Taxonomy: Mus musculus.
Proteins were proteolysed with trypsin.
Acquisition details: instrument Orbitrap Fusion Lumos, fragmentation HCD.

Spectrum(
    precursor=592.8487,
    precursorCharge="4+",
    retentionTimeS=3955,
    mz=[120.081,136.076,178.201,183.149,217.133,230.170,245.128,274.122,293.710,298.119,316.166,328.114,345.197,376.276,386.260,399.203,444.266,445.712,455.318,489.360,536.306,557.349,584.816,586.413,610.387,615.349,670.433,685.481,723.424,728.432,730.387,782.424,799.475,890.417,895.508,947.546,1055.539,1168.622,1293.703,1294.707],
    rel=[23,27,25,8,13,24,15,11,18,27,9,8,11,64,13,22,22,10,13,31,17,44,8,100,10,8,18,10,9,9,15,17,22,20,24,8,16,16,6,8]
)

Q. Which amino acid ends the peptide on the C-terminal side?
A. Residue: lysine (K).

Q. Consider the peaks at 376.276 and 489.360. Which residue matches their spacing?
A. Observed 113.084, residue mass 113.084, matched to leucine or isoleucine (L/I).

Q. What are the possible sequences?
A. IC[Carbamidomethyl]PK[TMT6plex]PDDLPFATVVPLK[TMT6plex]
Confidence: 99%
Other candidates: none in contention

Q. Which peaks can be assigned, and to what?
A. y(1) 376.276, y(2) 489.360, y(3) 586.413, y(3)²⁺ 293.710, y(4) 685.481, b(2) 274.122, b(4) 728.432, b(7) 1055.539, b(8) 1168.622, b(8)²⁺ 584.816, int. PFA 316.166, int. PDD 328.114, int. C[Carbamidomethyl]PK[TMT6plex] 615.349, int. PK[TMT6plex]PDD 782.424, int. PK[TMT6plex]PDDL 895.508, imm(F) 120.081, intact tag 230.170

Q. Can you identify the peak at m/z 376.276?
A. The peak at m/z 376.276 belongs to y(1), i.e. the last residue (K), charge 1+.